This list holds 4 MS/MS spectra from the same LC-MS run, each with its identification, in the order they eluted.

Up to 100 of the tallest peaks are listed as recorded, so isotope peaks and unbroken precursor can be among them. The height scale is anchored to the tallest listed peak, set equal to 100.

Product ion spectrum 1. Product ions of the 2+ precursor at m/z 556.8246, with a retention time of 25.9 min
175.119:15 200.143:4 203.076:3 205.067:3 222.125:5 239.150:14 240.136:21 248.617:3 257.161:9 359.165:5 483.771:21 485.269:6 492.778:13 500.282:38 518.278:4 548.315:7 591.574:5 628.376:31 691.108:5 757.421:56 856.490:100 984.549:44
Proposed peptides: {"KQVEKPVER": "99%"}
Calculated monoisotopic mass: 1111.6350 Da
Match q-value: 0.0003
Fragment annotation: 856.490: y7 | 757.421: y6 | 984.549: y8 | 500.282: y4 | 628.376: y5 | 240.136: b2-NH3 | 483.771: y8-H2O++ | 175.119: y1 | 239.150: b2-H2O | 492.778: y8++ | 257.161: b2 | 548.315: p-NH3++ | 485.269: b4

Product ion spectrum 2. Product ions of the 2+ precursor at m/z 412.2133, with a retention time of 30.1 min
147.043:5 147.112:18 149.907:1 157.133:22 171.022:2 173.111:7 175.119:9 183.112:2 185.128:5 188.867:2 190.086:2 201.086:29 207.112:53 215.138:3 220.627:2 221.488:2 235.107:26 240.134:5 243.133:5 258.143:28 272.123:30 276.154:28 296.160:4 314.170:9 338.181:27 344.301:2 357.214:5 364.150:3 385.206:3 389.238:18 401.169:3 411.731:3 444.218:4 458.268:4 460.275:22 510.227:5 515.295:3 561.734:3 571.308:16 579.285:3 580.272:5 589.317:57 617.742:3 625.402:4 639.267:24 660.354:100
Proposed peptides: {"YAEAIEK": "99%"}
Calculated monoisotopic mass: 822.4123 Da
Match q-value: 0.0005
Fragment annotation: 660.354: y6 | 589.317: y5 | 207.112: a2 | 272.123: int. AEA | 201.086: int. AE | 276.154: y2 | 258.143: y2-H2O | 235.107: b2 | 157.133: int. AI-CO | 460.275: y4 | 389.238: y3 | 147.112: y1 | 571.308: y5-H2O | 314.170: int. EAI | 185.128: int. AI | 243.133: int. IE | 296.160: int. EAI-H2O | 385.206: int. AEAI | 364.150: b3 | 215.138: int. IE-CO

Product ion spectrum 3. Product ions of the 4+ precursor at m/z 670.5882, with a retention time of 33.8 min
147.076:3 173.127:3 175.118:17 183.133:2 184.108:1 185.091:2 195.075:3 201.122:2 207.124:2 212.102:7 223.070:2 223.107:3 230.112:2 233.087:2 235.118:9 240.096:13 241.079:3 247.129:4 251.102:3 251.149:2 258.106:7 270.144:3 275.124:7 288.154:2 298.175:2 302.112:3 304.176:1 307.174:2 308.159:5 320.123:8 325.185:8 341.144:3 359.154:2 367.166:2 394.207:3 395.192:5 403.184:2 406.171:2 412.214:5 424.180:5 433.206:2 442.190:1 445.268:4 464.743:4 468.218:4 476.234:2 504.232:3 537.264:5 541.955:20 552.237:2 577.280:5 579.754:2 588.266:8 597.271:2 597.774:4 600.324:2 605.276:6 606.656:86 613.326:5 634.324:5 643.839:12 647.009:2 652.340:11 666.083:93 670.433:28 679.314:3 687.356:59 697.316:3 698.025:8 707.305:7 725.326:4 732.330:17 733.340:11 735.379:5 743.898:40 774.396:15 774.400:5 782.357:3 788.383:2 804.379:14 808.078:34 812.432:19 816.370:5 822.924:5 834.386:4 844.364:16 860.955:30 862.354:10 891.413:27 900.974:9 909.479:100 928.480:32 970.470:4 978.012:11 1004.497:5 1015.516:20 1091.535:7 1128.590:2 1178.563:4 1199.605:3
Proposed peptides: {"EQTTQHHPPHISSLVVRPSGSNDR": "99%"}
Calculated monoisotopic mass: 2678.3273 Da
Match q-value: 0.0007
Fragment annotation: 909.479: y17++ | 666.083: p-H2O++++ | 606.656: y17+++ | 687.356: y13++ | 743.898: y14++ | 808.078: y22+++ | 860.955: y16++ | 541.955: y15+++ | 812.432: y15++ | 175.118: y1 | 732.330: y7 | 844.364: b7-H2O | 240.096: b2-H2O | 643.839: y12++ | 733.340: y7 isotope | 978.012: y18++ | 652.340: y18+++ | 900.974: y17-NH3++ | 235.118: int. HP | 588.266: b5 | 698.025: y19+++ | 707.305: b6-H2O | 258.106: b2 | 275.124: int. HH | 774.400: y21+++ | 735.379: y14-NH3++ | 970.470: y9-NH3 | 247.129: int. HH-CO | 725.326: b6 | 468.218: int. TTQH | 504.232: int. TQHH | 341.144: b3-H2O | 173.127: int. IS-CO | 270.144: int. ISS-H2O | 241.079: b2-NH3 | 600.324: y11++ | 597.271: b10++ | 359.154: b3 | 288.154: int. ISS | 185.091: int. PS | 201.122: int. IS | 230.112: a2 | 207.124: int. HP-CO | 251.149: int. HI | 403.184: int. QHH | 788.383: b14-H2O++ | 442.190: b4-H2O
Probably co-isolated: NPLSPNSGQANLK (2+), giving 212.102: b2 | 325.185: b3 | 412.214: b4 | 928.480: y9 | 1015.516: y10 | 1128.590: y11

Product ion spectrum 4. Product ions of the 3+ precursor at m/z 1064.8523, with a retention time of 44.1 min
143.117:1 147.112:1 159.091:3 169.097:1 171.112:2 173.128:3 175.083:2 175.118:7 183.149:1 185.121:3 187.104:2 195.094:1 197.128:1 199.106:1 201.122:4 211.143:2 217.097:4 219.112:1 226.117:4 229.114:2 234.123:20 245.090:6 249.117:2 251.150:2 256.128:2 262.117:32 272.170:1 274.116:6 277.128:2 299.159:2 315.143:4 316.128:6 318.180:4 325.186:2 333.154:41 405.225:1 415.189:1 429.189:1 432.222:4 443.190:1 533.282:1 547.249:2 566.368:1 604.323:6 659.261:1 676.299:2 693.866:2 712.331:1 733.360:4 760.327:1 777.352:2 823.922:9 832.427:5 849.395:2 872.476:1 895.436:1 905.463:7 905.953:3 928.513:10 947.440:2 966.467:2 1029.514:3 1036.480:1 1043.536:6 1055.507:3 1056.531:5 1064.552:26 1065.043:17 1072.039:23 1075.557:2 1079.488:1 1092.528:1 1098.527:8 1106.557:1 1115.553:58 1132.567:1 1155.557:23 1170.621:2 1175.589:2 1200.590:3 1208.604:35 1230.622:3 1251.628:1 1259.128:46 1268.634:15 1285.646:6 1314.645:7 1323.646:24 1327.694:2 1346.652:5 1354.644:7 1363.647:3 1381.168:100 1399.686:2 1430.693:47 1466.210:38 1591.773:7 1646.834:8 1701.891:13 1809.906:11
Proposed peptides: {"NFAVDETSVSGYIYHQLLGHEVEAQMVR": "99%"}
Calculated monoisotopic mass: 3191.5346 Da
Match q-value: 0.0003
Fragment annotation: 1381.168: y24++ | 1115.553: y19++ | 1430.693: y25++ | 1259.128: y22++ | 333.154: b3 | 1466.210: y26++ | 1208.604: y21++ | 262.117: b2 | 1323.646: y23++ | 1072.039: y18++ | 1155.557: y10 | 234.123: a2 | 1268.634: y11 | 1809.906: y15 | 823.922: y14++ | 1646.834: y14 | 1098.527: y9 | 1314.645: y23-H2O++ | 175.118: y1 | 905.463: y15++ | 604.323: y5 | 316.128: b3-NH3 | 245.090: b2-NH3 | 1043.536: y17++ | 832.427: y7 | 432.222: b4 | 733.360: y6 | 315.143: b3-H2O | 318.180: int. FAV | 676.299: b6 | 171.112: int. AV | 547.249: b5 | 143.117: int. AV-CO | 533.282: y4 | 659.261: b6-NH3 | 219.112: int. FA | 1106.557: y19-H2O++ | 405.225: y3 | 429.189: int. YHQ

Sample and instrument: Biological source: Arabidopsis thaliana. The protein sample was treated with trypsin for digestion.